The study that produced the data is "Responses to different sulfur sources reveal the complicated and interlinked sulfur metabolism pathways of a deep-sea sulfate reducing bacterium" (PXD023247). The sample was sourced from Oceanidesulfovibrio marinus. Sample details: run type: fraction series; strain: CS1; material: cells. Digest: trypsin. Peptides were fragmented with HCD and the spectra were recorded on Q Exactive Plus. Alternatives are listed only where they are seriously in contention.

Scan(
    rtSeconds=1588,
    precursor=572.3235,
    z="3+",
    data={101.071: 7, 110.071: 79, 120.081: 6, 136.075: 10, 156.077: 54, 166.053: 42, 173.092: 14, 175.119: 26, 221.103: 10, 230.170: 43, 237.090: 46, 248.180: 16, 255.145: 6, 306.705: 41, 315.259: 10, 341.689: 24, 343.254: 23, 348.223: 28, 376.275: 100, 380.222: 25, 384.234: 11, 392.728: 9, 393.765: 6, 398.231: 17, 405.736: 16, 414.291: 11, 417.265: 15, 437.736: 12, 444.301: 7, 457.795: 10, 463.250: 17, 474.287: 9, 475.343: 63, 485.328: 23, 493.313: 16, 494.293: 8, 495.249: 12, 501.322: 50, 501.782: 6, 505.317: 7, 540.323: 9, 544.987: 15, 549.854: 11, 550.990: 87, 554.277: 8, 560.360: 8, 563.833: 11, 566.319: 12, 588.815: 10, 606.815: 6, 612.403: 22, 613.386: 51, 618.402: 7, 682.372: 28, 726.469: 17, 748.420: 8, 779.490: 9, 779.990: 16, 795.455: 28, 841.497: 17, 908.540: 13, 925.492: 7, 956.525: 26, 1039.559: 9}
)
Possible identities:
- (tmt)-IAAQIN(deam)DM(ox)HVK(tmt) (confidence 99%)
PTMs: a TMT 6/10/11-plex tag on the N-terminus, deamidation on N6, oxidation on M8 and a TMT 6/10/11-plex tag on K11
Formula: C69[13C]8H129N17[15N]2O22S
Theoretical neutral mass: 1713.9489 Da
Error: -0.2 ppm
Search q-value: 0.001
Protein match: Cupin domain-containing protein (DQK91_14155, A0A6P1ZG01)
Location: 21-31
Precursor neutral mass: 1713.949 Da
Stretches of unproven order: none
Assignments: 376.275 = y1; 550.990 = parent-CH4SO+++; 110.071 = immonium H; 475.343 = y2; 613.386 = b4; 230.170 = whole tag; 306.705 = y3++; 348.223 = y4-CH4SO++; 956.525 = b7; 380.222 = y4++; 343.254 = b1; 485.328 = b3; 612.403 = y3; 841.497 = b6; 726.469 = b5; 463.250 = y6-CH4SO++; 405.736 = y5-CH4SO++; 437.736 = y5++; 495.249 = y6++; 566.319 = parent-H2O+++; 414.291 = b2; 315.259 = a1; 1039.559 = b8-CH4SO; 925.492 = y6-CH4SO; 101.071 = immonium Q; 606.815 = y8-H2O++